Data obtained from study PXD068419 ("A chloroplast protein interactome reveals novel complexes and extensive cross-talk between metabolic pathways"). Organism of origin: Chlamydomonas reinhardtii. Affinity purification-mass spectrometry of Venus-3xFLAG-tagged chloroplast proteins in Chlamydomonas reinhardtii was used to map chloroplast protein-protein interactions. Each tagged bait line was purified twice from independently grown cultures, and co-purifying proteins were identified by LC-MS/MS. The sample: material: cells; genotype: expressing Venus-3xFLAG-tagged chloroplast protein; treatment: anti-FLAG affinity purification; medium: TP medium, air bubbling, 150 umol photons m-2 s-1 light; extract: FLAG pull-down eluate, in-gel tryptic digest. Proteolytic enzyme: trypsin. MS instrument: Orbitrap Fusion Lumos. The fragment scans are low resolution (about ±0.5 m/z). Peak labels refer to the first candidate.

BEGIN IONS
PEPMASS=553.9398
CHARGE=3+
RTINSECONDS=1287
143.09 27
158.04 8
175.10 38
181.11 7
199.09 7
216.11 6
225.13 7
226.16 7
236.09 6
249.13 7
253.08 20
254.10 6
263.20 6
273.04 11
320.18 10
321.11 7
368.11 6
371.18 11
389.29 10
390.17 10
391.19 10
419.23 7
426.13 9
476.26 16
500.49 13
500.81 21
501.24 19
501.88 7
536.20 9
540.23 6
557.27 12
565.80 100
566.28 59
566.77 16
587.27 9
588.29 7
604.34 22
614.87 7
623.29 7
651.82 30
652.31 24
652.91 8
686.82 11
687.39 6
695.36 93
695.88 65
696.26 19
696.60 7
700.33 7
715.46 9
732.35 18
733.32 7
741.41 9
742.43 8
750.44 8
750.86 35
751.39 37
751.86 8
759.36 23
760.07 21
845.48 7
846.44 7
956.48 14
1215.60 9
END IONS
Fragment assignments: 143.09 [b2] | 158.04 [y1-NH3] | 175.10 [y1] | 253.08 [b3-H2O] | 273.04 [y2-NH3] | 371.18 [y3-H2O] | 389.29 [y3] | 476.26 [y4] | 501.24 [y8(2+)] | 557.27 [y9-NH3(2+) or y9-H2O(2+)] | 565.80 [y9(2+)] | 587.27 [y5-NH3] | 604.34 [y5] | 623.29 [y10(2+)] | 651.82 [y11(2+)] | 686.82 [y12-NH3(2+) or y12-H2O(2+)] | 695.36 [y12(2+)] | 732.35 [y6] | 733.32 [y6+i] | 750.44 [y13-H2O(2+)] | 759.36 [y13(2+)] | 845.48 [y7]
Shortlist:
1) AAQSGDERIQQSVDR, probability 99%
Modified residues: none
Chemical formula: C65H110N24O27
Precursor error: +0.2 ppm
Backbone bonds with an ion: 12 of 14
Protein match: isoleucine--tRNA ligase (CHLRE_16g651750v5, A8J9F3)
Observed mass: 1658.798 Da
Residues whose order the peaks leave open: V13-D14